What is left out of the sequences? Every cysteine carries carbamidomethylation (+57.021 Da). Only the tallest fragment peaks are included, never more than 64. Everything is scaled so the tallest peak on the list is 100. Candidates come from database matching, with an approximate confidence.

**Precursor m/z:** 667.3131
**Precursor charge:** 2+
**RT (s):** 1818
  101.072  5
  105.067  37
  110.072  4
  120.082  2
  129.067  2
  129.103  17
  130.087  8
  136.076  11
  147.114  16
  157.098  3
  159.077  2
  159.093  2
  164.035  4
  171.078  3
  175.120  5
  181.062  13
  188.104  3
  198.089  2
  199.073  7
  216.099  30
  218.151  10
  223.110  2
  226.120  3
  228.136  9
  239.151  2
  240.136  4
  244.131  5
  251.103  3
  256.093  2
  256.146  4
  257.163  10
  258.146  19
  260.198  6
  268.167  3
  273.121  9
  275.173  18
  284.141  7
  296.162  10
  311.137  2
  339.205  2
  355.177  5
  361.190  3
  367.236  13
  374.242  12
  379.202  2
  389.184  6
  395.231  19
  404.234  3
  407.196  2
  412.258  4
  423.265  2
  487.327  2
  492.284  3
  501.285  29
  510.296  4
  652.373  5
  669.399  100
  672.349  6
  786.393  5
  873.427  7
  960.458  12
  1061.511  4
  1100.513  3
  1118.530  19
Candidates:
  SQGTSSNGNPWAK, probability 0.99
Mods: none | Molecular formula: C55H84N18O21 | Intensity explained: 35% | Cleavages seen: 10 of 12 | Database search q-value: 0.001 | Protein: NADH-ubiquinone oxidoreductase B12 subunit (CAALFM_C108930CA, A0A1D8PEJ9) | Protein positions: 9-21 | Observed mass: 1332.612 Da | Termini: one end was not made by the enzyme | Order taken from the database: S1-Q2, G8-N9
Matched peaks: 101.07 [immonium Q], 129.10 [y1-18], 130.09 [y1-17], 147.11 [y1], 159.09 [immonium W], 188.10 [a2], 198.09 [b2-18], 199.07 [b2-17], 216.10 [b2], 218.15 [y2], 256.09 [b3-17], 273.12 [b3], 355.18 [internal PWA], 404.23 [y3], 501.29 [y4], 672.35 [y6], 786.39 [y7], 873.43 [y8], 960.46 [y9], 1061.51 [y10], 1100.51 [y11-18], 1118.53 [y11]

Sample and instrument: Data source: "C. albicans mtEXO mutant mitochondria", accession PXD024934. Species: Candida albicans. Experimental condition: material: isolated mitochondria; extract: FASP trypsin digest. Digested with trypsin. Acquired on LTQ Orbitrap Elite with HCD.